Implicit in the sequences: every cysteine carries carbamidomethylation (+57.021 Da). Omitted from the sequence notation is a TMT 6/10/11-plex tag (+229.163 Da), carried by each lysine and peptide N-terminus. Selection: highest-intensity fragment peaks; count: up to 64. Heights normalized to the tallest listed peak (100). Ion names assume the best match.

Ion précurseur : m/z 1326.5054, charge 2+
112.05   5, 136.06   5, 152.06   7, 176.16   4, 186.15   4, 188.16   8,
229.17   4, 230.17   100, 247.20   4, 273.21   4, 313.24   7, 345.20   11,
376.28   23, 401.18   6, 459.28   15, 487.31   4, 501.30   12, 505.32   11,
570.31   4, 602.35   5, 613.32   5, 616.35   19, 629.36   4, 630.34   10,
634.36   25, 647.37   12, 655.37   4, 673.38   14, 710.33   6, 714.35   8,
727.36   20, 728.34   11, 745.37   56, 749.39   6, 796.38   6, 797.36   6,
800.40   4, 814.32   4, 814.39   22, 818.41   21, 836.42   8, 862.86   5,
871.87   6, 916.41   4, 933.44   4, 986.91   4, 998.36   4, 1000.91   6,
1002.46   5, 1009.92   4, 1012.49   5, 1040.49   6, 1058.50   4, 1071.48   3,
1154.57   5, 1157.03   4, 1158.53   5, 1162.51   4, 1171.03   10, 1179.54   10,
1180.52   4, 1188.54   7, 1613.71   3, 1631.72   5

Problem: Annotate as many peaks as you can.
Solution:
230.17: cleaved tag
345.20: b1
376.28: y1
401.18: int(RED)
487.31: y2-H2O
501.30: b2
505.32: y2
602.35: a3
613.32: b3-NH3
616.35: y3-H2O
630.34: b3
634.36: y3
727.36: b4-H2O
728.34: b4-NH3
745.37: b4
749.39: y4
814.39: b5-H3PO4
818.41: y5-H3PO4
933.44: y6-H3PO4
1040.49: b7-H3PO4

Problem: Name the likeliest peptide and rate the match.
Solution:
1. DREDS(+79.97)PERCS(+79.97)DS(+79.97)DEEK (confidence 99%)

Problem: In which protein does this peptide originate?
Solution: Clathrin interactor 1 (Clint1, Q99KN9), residues 231 to 246.

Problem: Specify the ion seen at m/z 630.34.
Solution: m/z 630.34 is b3: the first 3 residues (DRE), charge 1+.